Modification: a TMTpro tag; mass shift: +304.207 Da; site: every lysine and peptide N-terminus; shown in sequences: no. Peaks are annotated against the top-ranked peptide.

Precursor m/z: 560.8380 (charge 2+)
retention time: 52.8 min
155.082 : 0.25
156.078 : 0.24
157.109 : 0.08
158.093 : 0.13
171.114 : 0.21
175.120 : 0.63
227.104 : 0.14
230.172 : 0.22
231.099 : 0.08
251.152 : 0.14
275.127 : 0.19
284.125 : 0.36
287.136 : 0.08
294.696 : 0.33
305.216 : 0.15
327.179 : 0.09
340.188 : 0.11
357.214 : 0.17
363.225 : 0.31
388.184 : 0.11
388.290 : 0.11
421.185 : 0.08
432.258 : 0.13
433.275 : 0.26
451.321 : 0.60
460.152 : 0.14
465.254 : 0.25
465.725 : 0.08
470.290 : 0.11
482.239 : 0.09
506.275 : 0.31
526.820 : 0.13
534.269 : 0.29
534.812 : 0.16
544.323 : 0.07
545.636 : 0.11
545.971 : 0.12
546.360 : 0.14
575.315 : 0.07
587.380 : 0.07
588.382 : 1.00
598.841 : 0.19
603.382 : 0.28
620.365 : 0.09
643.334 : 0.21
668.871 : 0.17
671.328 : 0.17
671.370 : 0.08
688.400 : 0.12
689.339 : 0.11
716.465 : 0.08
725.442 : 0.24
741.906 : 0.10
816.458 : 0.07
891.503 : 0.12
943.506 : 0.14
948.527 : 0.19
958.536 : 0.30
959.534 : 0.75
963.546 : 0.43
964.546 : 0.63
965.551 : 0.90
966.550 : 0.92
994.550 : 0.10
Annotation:
- 157.109: y1-H2O
- 158.093: y1-NH3
- 175.120: y1
- 287.136: y2-NH3
- 305.216: whole tag
- 388.184: y3-NH3
- 433.275: b1
- 546.360: b2
- 575.315: y5
- 603.382: b3
- 671.370: y6-NH3
- 688.400: y6
- 716.465: b4
Sequences that fit:
  QLGLTER | 90%
Theoretical neutral mass: 1119.6573 Da | Mass error: +3.7 ppm | Share of listed intensity explained: 15% | Backbone bonds with an ion: 5 of 6 | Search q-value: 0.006 | Taxon: Mus musculus | Residues the ladder does not order: T5-E6

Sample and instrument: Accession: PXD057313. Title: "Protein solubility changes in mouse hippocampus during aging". Biological source: Mus musculus. Recorded for this sample: run type: fraction series; material: hippocampus; fraction: 40. The digesting enzyme was trypsin. Fragment spectra were generated by HCD and measured on Orbitrap Exploris 480.